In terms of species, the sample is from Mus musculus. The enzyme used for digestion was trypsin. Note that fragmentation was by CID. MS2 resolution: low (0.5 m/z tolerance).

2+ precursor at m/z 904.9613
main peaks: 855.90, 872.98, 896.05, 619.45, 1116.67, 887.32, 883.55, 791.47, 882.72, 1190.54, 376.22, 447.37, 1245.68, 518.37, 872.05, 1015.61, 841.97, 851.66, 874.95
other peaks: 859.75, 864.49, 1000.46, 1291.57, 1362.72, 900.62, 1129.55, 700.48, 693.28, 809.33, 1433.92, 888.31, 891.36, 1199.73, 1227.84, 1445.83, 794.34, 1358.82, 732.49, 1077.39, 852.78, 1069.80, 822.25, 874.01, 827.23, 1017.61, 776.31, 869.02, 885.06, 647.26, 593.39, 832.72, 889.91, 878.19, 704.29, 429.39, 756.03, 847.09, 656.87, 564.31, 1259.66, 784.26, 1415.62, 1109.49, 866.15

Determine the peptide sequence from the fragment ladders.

The neutral mass of the precursor (m/z 904.9613, 2+) is 1807.908 Da.

y-ion ladder, read starting at the C-terminus, from H2O plus a proton (19.018):
y1 376.22: +357.20 = K(+229.16)
y2 447.37: +71.15 = A
y3 518.37: +71.00 = A
y4 619.45: +101.08 = T
y5 732.49: +113.04 = L/I
y7 900.62: +168.13 = a gap consistent with A + P
y8 1015.61: +114.99 = D
y9 1116.67: +101.06 = T
y10 1245.68: +129.01 = E
y11 1358.82: +113.14 = L/I
y12 1445.83: +87.01 = S
Last y ion to whole peptide (MH+): 363.09 = an unresolved gap

The b series goes from the N-terminus, and its starting value is a proton (1.007):
b(n) 564.31: +563.30 = an unresolved gap
b(n) 693.28: +128.97 = E
b(n) 794.34: +101.06 = T
b(n) 1077.39: +283.05 = a gap consistent with P + W
b(n) 1190.54: +113.15 = L/I
b(n) 1291.57: +101.03 = T
b(n) 1362.72: +71.15 = A
From the last b ion to the whole peptide (MH+, less water): 428.18 = a gap consistent with A + K(+229.16)

Putting the steps together: [gap 363.09]SLETD[gap 168.13]LTAAK[+229.1629]. This is not a full sequence. L stands for leucine or isoleucine, which have the same mass.

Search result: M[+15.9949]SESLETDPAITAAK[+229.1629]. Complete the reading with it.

363.09 Da is M[+15.9949]SE, whose residues add up to 363.110.
168.13 Da is PA, whose residues add up to 168.090.
The whole peptide comes to 1807.908 Da, against 1807.908 measured.

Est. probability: 0.99
Assigned peaks:
* 376.22 = y1 +K[+229.1629]
* 447.37 = y2 +A
* 518.37 = y3 +A
* 619.45 = y4 +T
* 732.49 = y5 +I
* 900.62 = y7 +PA
* 1015.61 = y8 +D
* 1116.67 = y9 +T
* 1245.68 = y10 +E
* 1358.82 = y11 +L
* 1445.83 = y12 +S
* 564.31 = b5
* 693.28 = b6 +E
* 794.34 = b7 +T
* 1077.39 = b10 +DPA
* 1190.54 = b11 +I
* 1291.57 = b12 +T
* 1362.72 = b13 +A
* 429.39 = y2-H2O
* 883.55 = y7-NH3
* 776.31 = b7-H2O
* 891.36 = b8-H2O
* 1415.62 = b14-H2O
* 896.05 = precursor-H2O(2+)